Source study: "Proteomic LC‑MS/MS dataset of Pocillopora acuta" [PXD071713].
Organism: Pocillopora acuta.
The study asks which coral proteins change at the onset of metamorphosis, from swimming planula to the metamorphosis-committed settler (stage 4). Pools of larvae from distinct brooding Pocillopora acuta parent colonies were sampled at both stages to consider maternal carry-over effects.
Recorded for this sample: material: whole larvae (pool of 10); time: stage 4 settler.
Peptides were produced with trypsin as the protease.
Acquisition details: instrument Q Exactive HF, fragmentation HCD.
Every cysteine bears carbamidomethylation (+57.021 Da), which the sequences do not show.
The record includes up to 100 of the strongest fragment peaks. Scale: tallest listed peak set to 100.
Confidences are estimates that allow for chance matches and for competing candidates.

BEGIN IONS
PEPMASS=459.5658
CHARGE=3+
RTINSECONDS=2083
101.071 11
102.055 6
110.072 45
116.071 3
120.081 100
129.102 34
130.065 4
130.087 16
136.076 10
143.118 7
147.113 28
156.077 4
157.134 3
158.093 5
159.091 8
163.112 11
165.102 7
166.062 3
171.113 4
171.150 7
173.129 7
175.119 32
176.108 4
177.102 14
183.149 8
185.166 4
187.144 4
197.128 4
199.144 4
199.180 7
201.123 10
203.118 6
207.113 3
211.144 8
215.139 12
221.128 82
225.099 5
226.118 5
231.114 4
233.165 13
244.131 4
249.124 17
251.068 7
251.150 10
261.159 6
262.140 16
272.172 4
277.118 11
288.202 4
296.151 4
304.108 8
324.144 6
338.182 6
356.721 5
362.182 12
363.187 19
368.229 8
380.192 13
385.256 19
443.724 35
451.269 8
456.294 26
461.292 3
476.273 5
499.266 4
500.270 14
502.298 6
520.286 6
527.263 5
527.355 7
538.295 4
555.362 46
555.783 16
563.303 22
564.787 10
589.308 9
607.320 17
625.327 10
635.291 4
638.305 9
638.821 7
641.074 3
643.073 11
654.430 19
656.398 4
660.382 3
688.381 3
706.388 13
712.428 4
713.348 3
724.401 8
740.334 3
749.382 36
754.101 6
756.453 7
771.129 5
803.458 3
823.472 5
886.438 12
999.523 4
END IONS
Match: TFELHWSITDK
ID confidence: 0.99
Lower-ranked matches: none close
Monoisotopic mass: 1375.6772 Da
Mass error: -1.2 ppm
Intensity explained: 54%
Bonds covered: 9 of 10
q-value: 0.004
Neutral mass: 1375.676 Da
Peptide ends: one end was not made by the enzyme
Annotation: 147.11 (y1), 262.14 (y2), 363.19 (y3), 476.27 (y4), 563.30 (y5), 749.38 (y6), 886.44 (y7), 443.72 (y7^2), 999.52 (y8), 500.27 (y8^2), 564.79 (y9^2), 249.12 (b2), 129.10 (y1-H2O), 130.09 (y1-NH3), 244.13 (y2-H2O), 555.78 (y9-H2O^2), 231.11 (b2-H2O), 221.13 (a2), 173.13 (internal SI-CO), 187.14 (internal IT-CO), 197.13 (internal IT-H2O), 201.12 (internal SI), 215.14 (internal IT), 251.15 (internal LH), 277.12 (internal FE), 296.15 (internal HW-CO), 324.14 (internal HW), 362.18 (internal ELH-H2O), 380.19 (internal ELH), 527.26 (internal FELH), 102.06 (imm. E), 110.07 (imm. H), 120.08 (imm. F), 159.09 (imm. W)